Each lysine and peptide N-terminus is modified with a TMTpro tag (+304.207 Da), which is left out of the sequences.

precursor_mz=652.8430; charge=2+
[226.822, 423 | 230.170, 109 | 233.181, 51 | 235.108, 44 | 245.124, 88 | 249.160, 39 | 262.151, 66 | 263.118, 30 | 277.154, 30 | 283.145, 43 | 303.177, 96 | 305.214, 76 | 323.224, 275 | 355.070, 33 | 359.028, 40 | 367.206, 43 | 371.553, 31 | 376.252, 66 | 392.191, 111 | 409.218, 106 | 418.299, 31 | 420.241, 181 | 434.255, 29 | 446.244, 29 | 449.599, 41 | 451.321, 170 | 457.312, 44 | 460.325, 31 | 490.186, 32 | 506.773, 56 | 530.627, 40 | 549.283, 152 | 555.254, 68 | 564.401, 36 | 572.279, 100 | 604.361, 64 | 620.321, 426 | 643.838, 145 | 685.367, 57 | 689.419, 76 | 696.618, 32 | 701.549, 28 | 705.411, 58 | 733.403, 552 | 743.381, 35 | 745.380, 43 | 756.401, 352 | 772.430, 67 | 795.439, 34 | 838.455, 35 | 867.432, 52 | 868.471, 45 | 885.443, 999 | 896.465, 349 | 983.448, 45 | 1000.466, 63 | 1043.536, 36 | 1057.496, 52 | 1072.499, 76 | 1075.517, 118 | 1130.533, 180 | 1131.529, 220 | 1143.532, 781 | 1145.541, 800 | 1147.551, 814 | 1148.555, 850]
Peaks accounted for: 262.151: y2+ +SR, 409.218: y3+ +F, 572.279: y4+ +Y, 685.367: y5+ +L, 756.401: y6+ +A, 885.443: y7+ +E, 420.241: b1+ +D, 549.283: b2+ +E, 620.321: b3+ +A, 733.403: b4+ +L, 896.465: b5+ +Y, 1043.536: b6+ +F, 245.124: y2-NH3+, 392.191: y3-NH3+, 555.254: y4-NH3+, 867.432: y7-H2O+, 705.411: a4+, 868.471: a5+, 643.838: precursor-H2O++, 305.214: cleaved tag
Ranking:
  DEALYFSR [99%]
Mods: only the fixed ones; Calculated mass: 1303.6733 Da; Precursor error: -1.4 ppm; Bonds covered: 6 of 7; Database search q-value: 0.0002; Source protein: 3-deoxy-manno-octulosonate cytidylyltransferase (kdsB, Q6MPP1); Species: Bdellovibrio bacteriovorus; Precursor neutral mass: 1303.671 Da

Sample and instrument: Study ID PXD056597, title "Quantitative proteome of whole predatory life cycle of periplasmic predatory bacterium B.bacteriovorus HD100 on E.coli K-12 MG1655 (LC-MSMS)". The analysed material came from Bdellovibrio bacteriovorus HD100. Experimental condition: strain: HD100 and K-12 MG1655; material: cell pellet; genotype: wild type; medium: Ca/HEPES buffer. The peptides come from proteins digested with trypsin. The mass spectrometer used for acquisition was Orbitrap Fusion Lumos.